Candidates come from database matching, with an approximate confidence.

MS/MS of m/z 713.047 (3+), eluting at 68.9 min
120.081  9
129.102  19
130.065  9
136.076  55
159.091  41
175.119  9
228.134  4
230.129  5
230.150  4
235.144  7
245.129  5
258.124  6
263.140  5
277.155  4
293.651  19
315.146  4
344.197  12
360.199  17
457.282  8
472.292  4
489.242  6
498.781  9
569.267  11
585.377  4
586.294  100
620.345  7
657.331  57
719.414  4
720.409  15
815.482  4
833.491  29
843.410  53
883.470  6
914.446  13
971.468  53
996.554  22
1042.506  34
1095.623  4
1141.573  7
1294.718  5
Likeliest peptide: FTKPFVIYVAGAWAPEGQR (99%)
Cleavages seen: 12 of 18 | Taxon: Dehalobacter restrictus | Order not fixed by the main ion series: F1-V6, G17-Q18
Matched peaks:
120.081 imm F
136.076 imm Y
159.091 imm W
175.119 y1
228.134 int(VAG)
230.129 int(AW-CO)
230.150 int(TK)
235.144 int(YV-CO)
245.129 int(PF)
258.124 int(AW)
263.140 int(YV)
277.155 int(IY)
293.651 y5^2
315.146 int(GAW)
344.197 int(PFV)
360.199 y3
457.282 int(PFVI)
472.292 int(KPFV)
489.242 y4
498.781 b8^2
569.267 y5-NH3
586.294 y5
620.345 int(PFVIY)
657.331 y6
719.414 int(PFVIYV)
720.409 b6
815.482 b7-H2O
833.491 b7
843.410 y7
914.446 y8
971.468 y9
996.554 b8
1042.506 y10
1095.623 b9
1141.573 y11
1294.718 b12

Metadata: Digestion of the proteins employed trypsin. For these measurements the instrument was Orbitrap Exploris 480 and fragmentation was done by HCD.